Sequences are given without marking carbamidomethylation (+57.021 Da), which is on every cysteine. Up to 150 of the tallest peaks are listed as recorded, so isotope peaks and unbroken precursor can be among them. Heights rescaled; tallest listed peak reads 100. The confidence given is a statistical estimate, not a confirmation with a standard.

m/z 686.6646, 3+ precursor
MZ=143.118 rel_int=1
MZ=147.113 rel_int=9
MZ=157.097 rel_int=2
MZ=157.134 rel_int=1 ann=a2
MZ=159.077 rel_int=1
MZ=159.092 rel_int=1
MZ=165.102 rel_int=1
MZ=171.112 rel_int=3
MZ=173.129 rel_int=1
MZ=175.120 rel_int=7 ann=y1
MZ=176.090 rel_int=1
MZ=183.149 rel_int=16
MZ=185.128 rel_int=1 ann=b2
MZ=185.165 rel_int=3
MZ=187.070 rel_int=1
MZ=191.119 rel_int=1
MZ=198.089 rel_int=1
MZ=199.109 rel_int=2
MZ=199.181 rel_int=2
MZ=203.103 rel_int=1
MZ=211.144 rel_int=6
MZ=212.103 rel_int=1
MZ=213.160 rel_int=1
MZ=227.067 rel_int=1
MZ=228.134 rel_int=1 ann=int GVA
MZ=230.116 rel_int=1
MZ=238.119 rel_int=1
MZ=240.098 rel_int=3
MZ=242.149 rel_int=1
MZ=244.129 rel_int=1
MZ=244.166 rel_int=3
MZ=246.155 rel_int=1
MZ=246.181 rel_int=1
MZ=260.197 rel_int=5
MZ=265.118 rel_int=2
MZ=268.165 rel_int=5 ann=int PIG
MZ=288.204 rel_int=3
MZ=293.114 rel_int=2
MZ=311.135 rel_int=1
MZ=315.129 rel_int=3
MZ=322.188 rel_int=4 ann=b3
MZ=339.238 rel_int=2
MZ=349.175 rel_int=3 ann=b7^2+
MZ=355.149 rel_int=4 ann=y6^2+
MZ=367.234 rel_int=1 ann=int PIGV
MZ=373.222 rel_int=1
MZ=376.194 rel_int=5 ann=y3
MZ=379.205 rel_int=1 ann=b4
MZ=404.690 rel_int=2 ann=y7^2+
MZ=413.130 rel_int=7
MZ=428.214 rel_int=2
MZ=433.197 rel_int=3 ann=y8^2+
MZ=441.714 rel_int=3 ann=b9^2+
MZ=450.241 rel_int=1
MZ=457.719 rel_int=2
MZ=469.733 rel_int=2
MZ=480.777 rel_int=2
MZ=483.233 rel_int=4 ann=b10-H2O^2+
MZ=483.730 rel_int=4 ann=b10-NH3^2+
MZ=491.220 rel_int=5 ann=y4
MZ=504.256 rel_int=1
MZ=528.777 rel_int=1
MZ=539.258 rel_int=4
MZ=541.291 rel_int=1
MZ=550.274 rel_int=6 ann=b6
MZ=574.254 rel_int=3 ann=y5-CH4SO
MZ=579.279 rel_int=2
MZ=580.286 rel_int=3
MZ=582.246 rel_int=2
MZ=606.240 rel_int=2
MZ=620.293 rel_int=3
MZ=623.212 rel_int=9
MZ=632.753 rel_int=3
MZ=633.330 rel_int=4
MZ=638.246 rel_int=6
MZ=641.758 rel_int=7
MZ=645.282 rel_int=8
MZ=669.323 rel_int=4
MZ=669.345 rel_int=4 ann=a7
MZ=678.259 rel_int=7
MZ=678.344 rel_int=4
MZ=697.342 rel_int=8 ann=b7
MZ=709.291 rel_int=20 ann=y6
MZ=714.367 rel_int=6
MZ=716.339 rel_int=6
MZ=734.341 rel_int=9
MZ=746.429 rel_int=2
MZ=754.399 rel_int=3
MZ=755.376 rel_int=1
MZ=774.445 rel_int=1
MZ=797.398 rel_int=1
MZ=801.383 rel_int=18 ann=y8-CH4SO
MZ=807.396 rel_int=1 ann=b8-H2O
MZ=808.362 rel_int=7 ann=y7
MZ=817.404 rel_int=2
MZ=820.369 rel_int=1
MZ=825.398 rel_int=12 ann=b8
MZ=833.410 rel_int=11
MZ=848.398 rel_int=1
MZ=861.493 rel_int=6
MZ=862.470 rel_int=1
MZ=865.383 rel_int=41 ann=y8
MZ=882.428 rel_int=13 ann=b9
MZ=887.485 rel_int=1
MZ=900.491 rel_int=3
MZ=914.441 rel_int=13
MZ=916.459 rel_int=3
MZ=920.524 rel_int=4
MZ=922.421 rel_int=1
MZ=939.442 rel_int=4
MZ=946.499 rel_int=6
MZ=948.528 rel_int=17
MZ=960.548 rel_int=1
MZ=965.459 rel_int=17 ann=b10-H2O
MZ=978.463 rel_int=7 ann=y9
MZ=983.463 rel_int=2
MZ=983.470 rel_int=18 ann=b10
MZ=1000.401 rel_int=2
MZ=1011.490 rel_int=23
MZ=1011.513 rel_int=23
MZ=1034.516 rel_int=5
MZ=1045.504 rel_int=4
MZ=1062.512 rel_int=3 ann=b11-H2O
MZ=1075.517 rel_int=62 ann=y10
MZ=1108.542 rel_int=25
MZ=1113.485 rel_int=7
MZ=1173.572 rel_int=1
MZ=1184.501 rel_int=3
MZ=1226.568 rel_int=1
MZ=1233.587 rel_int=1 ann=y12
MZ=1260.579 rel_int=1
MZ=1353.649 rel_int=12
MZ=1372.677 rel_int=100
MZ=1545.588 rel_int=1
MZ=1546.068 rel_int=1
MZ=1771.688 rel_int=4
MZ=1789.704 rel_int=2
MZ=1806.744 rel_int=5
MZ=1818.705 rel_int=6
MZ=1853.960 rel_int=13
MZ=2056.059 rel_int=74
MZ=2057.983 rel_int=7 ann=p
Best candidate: ALHGGNFQGTPIGVAM[Oxidation]DNSR
Confidence in the match: almost certain, 99%
Modified residues: oxidation on M16 | Chemical formula: C86H136N28O29S | Theoretical neutral mass: 2056.9749 Da | Mass error: -1.4 ppm

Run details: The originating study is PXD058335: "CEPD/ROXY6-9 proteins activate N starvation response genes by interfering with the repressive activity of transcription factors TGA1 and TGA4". Organism of origin: Arabidopsis thaliana. Sample conditions: strain: Col-0; material: root; treatment: biotin 150 µM, 1 h; extract: streptavidin pull-down of biotinylated proteins. Digestion of the proteins employed trypsin. Mass spectrometer used: Q Exactive HF. Fragments with a clear isotope pattern were recalculated as singly charged ions.